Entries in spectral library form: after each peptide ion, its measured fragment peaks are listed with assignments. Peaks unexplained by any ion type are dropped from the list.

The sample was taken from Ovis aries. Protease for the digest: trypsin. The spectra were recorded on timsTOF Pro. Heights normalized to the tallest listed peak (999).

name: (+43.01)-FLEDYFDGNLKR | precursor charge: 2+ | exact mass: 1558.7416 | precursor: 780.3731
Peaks
303.22[143] [y2]
304.17[284] [b2]
358.16[394] [int LED]
416.23[64] [y7-H2O²⁺]
506.77[175] [y8²⁺]
530.34[150] [y4]
548.23[616] [b4]
564.28[210] [y9²⁺]
564.78[294] [y9²⁺ isotope]
587.36[999] [y5]
619.79[97] [y10-H2O²⁺]
620.30[109] [y10-NH3²⁺]
628.80[118] [y10²⁺]
685.34[440] [y11²⁺]
702.39[539] [y6]
711.30[51] [b5]
771.87[180] [p-NH3²⁺]
849.46[595] [y7]
995.49[57] [y8-NH3]
1012.52[371] [y8]
1127.55[470] [y9]
1238.57[62] [y10-H2O]
1256.59[538] [y10]
1369.68[98] [y11]
Estimated probability: 0.85

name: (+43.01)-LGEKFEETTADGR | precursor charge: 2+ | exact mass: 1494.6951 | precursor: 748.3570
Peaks
454.24[105] [b4-NH3]
501.23[66] [y5-H2O]
519.25[139] [y5]
568.28[110] [y10-H2O²⁺]
577.28[735] [y10²⁺]
601.30[420] [b5-NH3]
602.30[134] [y6-H2O]
620.29[486] [y6]
632.80[139] [b11²⁺]
641.81[127] [y11²⁺]
661.31[137] [y12-H2O²⁺]
670.31[627] [y12²⁺]
739.35[107] [p-H2O²⁺]
739.85[999] [p-NH3²⁺]
878.39[249] [y8]
1025.46[503] [y9]
1153.54[90] [y10]
Estimated probability: 0.85

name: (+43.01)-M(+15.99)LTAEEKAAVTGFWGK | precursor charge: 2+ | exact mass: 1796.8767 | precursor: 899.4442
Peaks
304.13[233] [b2]
387.17[67] [b3-H2O]
390.21[290] [y3]
412.22[105] [b4-CH4SO]
431.18[97] [int TAEE]
537.28[135] [y4]
594.30[209] [y5]
695.35[319] [y6]
734.30[119] [b6]
747.87[86] [y14²⁺]
804.43[105] [y15²⁺]
867.45[999] [p-CH4SO²⁺]
890.93[190] [p-NH3²⁺]
891.43[374] [p-NH3²⁺ isotope]
936.51[90] [y9]
1064.61[169] [y10]
1322.67[83] [y12]
Estimated probability: 0.85

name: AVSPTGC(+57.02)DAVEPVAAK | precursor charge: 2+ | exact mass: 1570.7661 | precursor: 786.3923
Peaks
258.15[26] [b3]
416.16[56] [int PTGC(+57.02)]
456.25[31] [b5]
485.31[185] [y5]
596.34[37] [y6-H2O]
602.23[28] [int PTGC(+57.02)DA]
614.35[114] [y6]
657.82[993] [y13²⁺]
658.32[999] [y13²⁺ isotope]
692.84[38] [y14-NH3²⁺]
701.34[786] [y14²⁺]
713.42[39] [y7]
777.39[35] [p-H2O²⁺]
784.45[38] [y8]
859.35[41] [b9]
899.48[34] [y9]
1059.51[33] [y10]
1116.55[106] [y11]
1117.55[107] [y11 isotope]
1217.58[52] [y12]
1314.64[104] [y13]
Estimated probability: 0.99